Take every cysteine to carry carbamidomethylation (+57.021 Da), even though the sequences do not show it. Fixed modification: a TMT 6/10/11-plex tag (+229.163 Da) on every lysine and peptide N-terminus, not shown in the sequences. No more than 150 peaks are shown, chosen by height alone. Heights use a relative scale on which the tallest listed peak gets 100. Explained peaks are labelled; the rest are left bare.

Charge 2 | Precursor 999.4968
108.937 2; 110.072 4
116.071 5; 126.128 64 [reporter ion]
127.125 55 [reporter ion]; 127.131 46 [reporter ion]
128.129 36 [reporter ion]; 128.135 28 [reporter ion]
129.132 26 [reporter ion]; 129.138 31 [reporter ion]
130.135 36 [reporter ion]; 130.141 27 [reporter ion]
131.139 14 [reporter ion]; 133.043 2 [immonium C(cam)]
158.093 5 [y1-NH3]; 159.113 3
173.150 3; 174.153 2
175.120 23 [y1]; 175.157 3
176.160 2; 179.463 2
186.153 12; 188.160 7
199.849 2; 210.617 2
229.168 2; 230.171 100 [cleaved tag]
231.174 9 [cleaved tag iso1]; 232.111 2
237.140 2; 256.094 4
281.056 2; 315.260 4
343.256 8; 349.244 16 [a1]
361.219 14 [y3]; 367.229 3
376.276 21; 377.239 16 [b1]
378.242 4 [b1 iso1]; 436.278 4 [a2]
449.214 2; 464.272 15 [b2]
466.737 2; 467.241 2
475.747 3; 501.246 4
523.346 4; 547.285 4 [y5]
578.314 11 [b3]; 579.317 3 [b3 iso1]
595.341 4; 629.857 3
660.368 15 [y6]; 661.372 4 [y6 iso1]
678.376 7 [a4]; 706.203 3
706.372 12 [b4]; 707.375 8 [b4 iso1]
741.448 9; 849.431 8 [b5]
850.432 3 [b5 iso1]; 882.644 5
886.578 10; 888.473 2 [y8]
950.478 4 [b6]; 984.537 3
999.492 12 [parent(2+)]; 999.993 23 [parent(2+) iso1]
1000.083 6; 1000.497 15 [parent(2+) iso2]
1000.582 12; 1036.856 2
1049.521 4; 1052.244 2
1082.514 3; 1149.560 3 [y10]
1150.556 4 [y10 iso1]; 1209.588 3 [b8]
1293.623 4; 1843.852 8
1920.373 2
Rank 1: FSNQE[Methyl]TCVEIGESVR (prob. 0.90)
Modifications: methylation on E5
Intensity explained: 78%
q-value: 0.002
Measured neutral mass: 1996.979 Da
Order not fixed by the main ion series: G11-E12, S13-V14

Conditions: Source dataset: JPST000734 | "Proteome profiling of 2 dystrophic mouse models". The sample originates from Mus musculus. Conditions of this sample: strain: C57BL/6 background; material: tibialis anterior muscle; health: mixed: healthy and Duchenne muscular dystrophy models; time: 80 weeks of age; multiplexed genotypes: wild type, mdx, mdx52 (3 mice each); fraction: IEF fraction 56. The proteins had been digested by trypsin. Fragmentation by HCD; spectra measured on Q Exactive.